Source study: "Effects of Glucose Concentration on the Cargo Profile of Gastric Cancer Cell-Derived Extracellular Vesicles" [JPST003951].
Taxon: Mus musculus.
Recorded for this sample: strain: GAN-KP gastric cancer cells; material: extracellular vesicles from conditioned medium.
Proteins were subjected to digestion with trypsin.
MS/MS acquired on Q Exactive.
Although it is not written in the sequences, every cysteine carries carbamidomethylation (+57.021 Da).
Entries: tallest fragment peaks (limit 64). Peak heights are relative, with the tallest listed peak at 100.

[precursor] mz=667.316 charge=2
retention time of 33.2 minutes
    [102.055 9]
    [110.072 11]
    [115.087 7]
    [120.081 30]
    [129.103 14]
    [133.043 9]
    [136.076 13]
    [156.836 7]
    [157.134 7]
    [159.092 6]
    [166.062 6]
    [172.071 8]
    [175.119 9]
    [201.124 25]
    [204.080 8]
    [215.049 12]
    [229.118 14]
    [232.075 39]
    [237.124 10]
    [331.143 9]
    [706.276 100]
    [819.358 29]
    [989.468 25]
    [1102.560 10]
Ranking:
1. ACLGLLPCCNR (0.99)
Modified residues: only the fixed ones | Chemical formula: C53H92N18O16S3 | Bond coverage: 5 of 10 | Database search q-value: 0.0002 | Protein match: Integrin beta-4 (Itgb4, A2A863) | Species: Mus musculus | Order taken from the database: A1-C2, G4-L5, P7-N10
Explained peaks:
706.276 y5+
232.075 b2+
819.358 y6+
989.468 y8+
1102.560 y9+
331.143 internal-CLG
175.119 y1+
133.043 immonium C(cam)
204.080 a2+